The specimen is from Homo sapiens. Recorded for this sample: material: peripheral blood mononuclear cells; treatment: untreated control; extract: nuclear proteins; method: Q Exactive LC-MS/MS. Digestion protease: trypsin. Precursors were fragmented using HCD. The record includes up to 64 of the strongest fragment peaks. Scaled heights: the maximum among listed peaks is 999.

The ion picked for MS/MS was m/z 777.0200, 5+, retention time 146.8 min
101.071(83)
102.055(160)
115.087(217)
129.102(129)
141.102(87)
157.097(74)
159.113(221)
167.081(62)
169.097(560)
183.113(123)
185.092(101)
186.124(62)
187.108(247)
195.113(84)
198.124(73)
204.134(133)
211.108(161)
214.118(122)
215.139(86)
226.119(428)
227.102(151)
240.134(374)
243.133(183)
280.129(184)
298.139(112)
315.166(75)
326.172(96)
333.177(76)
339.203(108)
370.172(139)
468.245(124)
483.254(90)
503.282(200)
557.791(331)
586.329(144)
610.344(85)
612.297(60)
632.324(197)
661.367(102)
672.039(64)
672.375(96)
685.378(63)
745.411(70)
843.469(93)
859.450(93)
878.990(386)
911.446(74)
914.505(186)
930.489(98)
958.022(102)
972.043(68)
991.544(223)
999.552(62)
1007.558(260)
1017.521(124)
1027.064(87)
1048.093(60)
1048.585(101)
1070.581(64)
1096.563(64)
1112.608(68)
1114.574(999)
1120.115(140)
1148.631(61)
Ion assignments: 204.134 -> y2, 333.177 -> y3, 503.282 -> y5, 632.324 -> y6, 745.411 -> y7, 859.450 -> y8, 930.489 -> y9, 1017.521 -> y10, 1114.574 -> y11, 557.791 -> y11²⁺, 187.108 -> b2, 972.043 -> b20²⁺, 1007.558 -> b21²⁺, 672.039 -> b21³⁺, 1120.115 -> b23²⁺, 129.102 -> y1-H2O, 186.124 -> y2-H2O, 315.166 -> y3-H2O, 1096.563 -> y11-H2O, 169.097 -> b2-H2O, 240.134 -> b3-H2O, 159.113 -> a2, 157.097 -> int VG, 167.081 -> int PS-H2O, 185.092 -> int PS, 198.124 -> int PQ-CO, 215.139 -> int LT, 226.119 -> int PQ, 227.102 -> int PE, 243.133 -> int LE, 280.129 -> int APE-H2O, 298.139 -> int APE, 326.172 -> int PEV, 339.203 -> int PQL, 370.172 -> int PSAN, 468.245 -> int PQLE, 483.254 -> int PSANI, 612.297 -> int PSANIE, 101.071 -> immonium Q, 102.055 -> immonium E, 672.375 -> b21³⁺+i
Proposed peptide: VSAPEVSVGHKGGKPGLTIQAPQLEVSVPSANIEGLEGK isolated at M+1 (confidence 0.75); or VSAPEVSVGHKGGKPGLTIQAPQ[Deamidated]LEVSVPSANIEGLEGK (confidence 0.15)
The 1 Da shift has two readings: isotope or deamidation.
From protein: Neuroblast differentiation-associated protein AHNAK (AHNAK, Q09666) | Protein's organism: Homo sapiens | Neutral mass: 3880.064 Da (M+1 peak)